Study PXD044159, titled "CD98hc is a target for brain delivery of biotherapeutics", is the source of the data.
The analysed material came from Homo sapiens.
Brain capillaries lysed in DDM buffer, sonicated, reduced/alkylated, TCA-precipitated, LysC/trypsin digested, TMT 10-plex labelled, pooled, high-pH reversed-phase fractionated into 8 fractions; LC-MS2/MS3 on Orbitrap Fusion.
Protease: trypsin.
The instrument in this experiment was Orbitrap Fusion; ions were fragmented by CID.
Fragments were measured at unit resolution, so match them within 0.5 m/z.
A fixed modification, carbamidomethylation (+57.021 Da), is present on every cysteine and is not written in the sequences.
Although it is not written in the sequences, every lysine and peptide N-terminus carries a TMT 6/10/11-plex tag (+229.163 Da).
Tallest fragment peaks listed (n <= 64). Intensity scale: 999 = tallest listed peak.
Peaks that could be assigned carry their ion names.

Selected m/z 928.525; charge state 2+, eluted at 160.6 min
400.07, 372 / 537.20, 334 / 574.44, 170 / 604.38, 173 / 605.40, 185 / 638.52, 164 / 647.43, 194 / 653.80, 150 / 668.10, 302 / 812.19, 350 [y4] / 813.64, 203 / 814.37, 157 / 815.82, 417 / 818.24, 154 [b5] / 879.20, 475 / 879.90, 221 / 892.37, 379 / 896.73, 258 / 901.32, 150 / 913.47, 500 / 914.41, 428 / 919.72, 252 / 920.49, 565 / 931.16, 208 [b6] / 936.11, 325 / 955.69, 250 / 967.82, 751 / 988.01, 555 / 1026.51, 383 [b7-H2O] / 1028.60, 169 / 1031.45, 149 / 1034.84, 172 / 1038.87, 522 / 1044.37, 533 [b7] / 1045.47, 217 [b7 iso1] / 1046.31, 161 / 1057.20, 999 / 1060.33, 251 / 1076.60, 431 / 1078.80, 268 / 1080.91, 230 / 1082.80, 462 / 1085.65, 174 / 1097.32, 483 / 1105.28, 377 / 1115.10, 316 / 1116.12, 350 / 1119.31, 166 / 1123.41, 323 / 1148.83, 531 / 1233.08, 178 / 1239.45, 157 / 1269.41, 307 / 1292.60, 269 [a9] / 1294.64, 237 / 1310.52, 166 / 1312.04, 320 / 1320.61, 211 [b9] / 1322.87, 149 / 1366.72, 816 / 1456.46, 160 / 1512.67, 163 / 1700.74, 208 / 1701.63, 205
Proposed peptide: FNPTELIIYCK - fairly high
Matched intensity: 12%
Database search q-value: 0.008
Source protein: Myotubularin-related protein 10 (MTMR10, Q9NXD2)
Species: Homo sapiens
Precursor neutral mass: 1855.035 Da
Residues whose order the peaks leave open: F1-E5, I8-Y9, C10-K11